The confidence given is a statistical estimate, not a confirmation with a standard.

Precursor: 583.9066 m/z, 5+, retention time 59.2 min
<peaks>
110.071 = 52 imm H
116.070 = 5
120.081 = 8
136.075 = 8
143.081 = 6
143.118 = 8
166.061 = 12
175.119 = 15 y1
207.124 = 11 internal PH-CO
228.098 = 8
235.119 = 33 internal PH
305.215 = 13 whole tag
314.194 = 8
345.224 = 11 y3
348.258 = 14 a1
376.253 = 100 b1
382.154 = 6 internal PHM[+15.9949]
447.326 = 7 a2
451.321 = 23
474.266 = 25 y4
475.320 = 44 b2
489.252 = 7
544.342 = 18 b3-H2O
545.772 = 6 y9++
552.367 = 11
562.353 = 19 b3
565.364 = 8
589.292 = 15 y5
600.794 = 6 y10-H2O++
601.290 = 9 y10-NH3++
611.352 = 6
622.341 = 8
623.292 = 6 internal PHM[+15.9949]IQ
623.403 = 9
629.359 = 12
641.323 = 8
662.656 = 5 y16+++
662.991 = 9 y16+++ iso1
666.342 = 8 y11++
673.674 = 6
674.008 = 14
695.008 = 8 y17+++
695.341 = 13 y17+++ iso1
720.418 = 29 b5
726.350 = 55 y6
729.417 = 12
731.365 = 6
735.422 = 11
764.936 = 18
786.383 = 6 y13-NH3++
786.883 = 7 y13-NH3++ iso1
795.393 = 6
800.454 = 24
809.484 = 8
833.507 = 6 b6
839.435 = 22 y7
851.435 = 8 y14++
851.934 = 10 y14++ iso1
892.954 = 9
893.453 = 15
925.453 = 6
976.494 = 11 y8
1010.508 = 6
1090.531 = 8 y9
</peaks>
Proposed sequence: [+304.2071]-AVSTGLPHM[+15.9949]IQELQNHIHDEGLR
Match confidence: almost certain, 99%
Mods: a TMTpro tag on the N-terminus and oxidation on M9
Formula: C119[13C]7H204N36[15N]2O39S
Precursor mass error: -2.7 ppm
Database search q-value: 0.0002
Protein match: Cullin-2 (CUL2, Q13617)
Protein positions: 303-325
Protein's organism: Homo sapiens
Measured neutral mass: 2914.497 Da
Stretches of unproven order: T4-G5, H8-M9, I10-E12, L13-Q14, G21-L22

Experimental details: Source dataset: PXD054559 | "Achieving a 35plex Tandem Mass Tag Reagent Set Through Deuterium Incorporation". The sample under study is from Homo sapiens. Protein cleavage by trypsin. Fragment ions were generated by HCD.